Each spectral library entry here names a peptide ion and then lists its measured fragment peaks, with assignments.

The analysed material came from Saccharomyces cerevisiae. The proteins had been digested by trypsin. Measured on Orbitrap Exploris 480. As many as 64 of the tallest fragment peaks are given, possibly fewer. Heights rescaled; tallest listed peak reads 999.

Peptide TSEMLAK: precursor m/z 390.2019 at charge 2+
ion 102.055: 108 [imm. E]
ion 104.053: 94 [imm. M]
ion 110.064: 69
ion 110.071: 398
ion 115.087: 99
ion 116.071: 208
ion 120.081: 239
ion 129.103: 795 [y1-H2O]
ion 130.087: 222 [y1-NH3]
ion 136.077: 104
ion 143.081: 212
ion 147.113: 571 [y1]
ion 149.024: 999
ion 161.093: 626 [a2]
ion 167.035: 138
ion 171.077: 175 [b2-H2O]
ion 175.119: 306
ion 181.092: 73
ion 187.109: 88
ion 187.143: 78
ion 189.088: 304 [b2]
ion 192.968: 194
ion 200.139: 86 [y2-H2O]
ion 210.979: 105
ion 217.082: 217
ion 218.151: 473 [y2]
ion 220.927: 95
ion 226.489: 148
ion 236.957: 133
ion 238.973: 282
ion 245.133: 102
ion 254.967: 97
ion 272.125: 82
ion 280.165: 93
ion 313.007: 106
ion 327.212: 78
ion 331.237: 146 [y3]
ion 348.121: 177
ion 356.173: 91
ion 358.069: 110
ion 359.686: 90
ion 373.199: 156
ion 374.183: 101
ion 462.279: 105 [y4]
ion 463.279: 238
ion 537.322: 104
ion 591.311: 107 [y5]
ion 592.320: 296
ion 679.356: 577
Reliability: 0.99

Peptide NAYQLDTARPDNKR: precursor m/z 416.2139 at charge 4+
ion 101.006: 32
ion 103.021: 205
ion 105.070: 188
ion 118.999: 103
ion 119.049: 358
ion 119.086: 999
ion 121.032: 31
ion 121.065: 56
ion 129.037: 126
ion 129.103: 33
ion 133.086: 143
ion 133.101: 47
ion 134.027: 38
ion 134.060: 55
ion 134.993: 310
ion 135.004: 32
ion 135.081: 53
ion 136.076: 433 [imm. Y]
ion 141.066: 55
ion 153.004: 98
ion 158.092: 138 [a2]
ion 160.042: 39
ion 161.096: 62
ion 166.965: 51
ion 175.119: 212 [y1]
ion 175.526: 36
ion 176.022: 70
ion 181.098: 50
ion 186.088: 72 [b2]
ion 191.020: 44
ion 192.015: 62
ion 197.129: 76
ion 200.620: 42 [y3-NH3(2+)]
ion 207.051: 32
ion 207.993: 52
ion 209.133: 50 [y3(2+)]
ion 226.486: 76
ion 227.129: 33
ion 230.122: 148
ion 230.155: 134
ion 235.055: 36
ion 236.052: 83
ion 245.092: 67
ion 260.024: 42
ion 296.046: 40
ion 303.216: 39 [y2]
ion 315.095: 33
ion 340.948: 46
ion 344.979: 46
ion 345.978: 67
ion 349.148: 41 [b3]
ion 398.055: 34
ion 398.195: 34
ion 428.743: 62 [y7(2+)]
ion 432.567: 48
ion 432.897: 66
ion 479.264: 286 [y8(2+)]
ion 527.774: 51 [y9-H2O(2+)]
ion 536.779: 261 [y9(2+)]
ion 593.319: 168 [y10(2+)]
ion 629.338: 56 [y5]
ion 648.842: 112 [y11-NH3(2+)]
ion 657.349: 102 [y11(2+)]
ion 898.428: 32
Reliability: 0.99